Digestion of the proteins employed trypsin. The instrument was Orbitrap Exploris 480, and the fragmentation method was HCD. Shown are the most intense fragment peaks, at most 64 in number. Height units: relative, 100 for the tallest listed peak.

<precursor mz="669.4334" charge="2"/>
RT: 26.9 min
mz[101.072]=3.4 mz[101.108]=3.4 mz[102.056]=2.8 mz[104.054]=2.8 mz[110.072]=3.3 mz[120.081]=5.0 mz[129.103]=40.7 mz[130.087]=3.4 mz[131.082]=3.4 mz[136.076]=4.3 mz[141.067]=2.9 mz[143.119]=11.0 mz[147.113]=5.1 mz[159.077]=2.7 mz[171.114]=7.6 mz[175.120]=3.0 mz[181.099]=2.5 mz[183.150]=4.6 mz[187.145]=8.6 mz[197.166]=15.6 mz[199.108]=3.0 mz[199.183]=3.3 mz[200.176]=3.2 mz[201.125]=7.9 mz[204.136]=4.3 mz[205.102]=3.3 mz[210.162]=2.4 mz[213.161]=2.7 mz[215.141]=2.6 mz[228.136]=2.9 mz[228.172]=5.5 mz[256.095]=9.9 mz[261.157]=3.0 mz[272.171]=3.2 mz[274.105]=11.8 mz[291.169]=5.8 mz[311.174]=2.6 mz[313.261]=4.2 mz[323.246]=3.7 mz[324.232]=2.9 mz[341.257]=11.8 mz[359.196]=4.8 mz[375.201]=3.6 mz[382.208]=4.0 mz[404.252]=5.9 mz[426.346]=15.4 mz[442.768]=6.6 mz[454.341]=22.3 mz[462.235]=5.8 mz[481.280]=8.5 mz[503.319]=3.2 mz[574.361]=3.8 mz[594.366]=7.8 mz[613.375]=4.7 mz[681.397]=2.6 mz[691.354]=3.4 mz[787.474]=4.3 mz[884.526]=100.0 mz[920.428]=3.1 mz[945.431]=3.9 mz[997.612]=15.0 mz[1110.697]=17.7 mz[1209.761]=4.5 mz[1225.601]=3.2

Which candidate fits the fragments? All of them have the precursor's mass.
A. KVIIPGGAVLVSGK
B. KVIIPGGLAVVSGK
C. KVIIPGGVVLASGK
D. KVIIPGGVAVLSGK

(D)
The counts of b and y ions that match are 13 for A, 12 for B, 13 for C and 15 for D.

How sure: 99%
Marked peaks: a1 (101.108), y1-H2O (129.103), y1-NH3 (130.087), int. VA-CO (143.119), y1 (147.113), int. VA (171.114), a2 (200.176), int. LS (201.125), y2 (204.136), b2-H2O (210.162), int. VI (213.161), int. GVA (228.136), b2 (228.172), y3 (291.169), int. PGGV (311.174), a3 (313.261), b3-H2O (323.246), b3-NH3 (324.232), b3 (341.257), int. PGGVA (382.208), y4 (404.252), a4 (426.346), y10++ (442.768), b4 (454.341), int. PGGVAV (481.280), y5 (503.319), y6 (574.361), y9 (787.474), y10 (884.526), y11 (997.612), y12 (1110.697), y13 (1209.761)